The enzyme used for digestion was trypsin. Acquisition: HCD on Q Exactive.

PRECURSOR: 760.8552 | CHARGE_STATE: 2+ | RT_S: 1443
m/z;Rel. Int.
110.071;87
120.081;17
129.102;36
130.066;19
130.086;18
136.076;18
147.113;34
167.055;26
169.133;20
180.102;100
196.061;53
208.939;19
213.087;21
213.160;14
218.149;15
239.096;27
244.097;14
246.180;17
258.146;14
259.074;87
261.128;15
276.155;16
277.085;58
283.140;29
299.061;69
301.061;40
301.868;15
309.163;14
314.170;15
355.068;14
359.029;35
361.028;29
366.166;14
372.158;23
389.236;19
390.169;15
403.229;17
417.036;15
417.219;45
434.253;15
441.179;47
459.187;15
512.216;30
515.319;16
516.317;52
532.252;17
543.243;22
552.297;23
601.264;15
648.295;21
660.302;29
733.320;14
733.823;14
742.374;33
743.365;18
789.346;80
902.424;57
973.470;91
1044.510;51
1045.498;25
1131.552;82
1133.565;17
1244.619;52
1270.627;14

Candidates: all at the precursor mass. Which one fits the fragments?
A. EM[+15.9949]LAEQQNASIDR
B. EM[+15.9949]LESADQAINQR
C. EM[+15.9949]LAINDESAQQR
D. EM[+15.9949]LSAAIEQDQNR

Option D: EM[+15.9949]LSAAIEQDQNR. Counting the matched b and y ions gives 5 for A, 5 for B, 4 for C and 11 for D.

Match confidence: very high
Matched peaks:
b2-CH4SO 213.087
b2-H2O 259.074
b2 277.085
int. AIE 314.170
b3-H2O 372.158
b3 390.169
y3 417.219
b4-H2O 459.187
y4 532.252
b6-H2O 601.264
y5 660.302
y6 789.346
y7 902.424
y8 973.470
y9 1044.510
y10 1131.552
y11 1244.619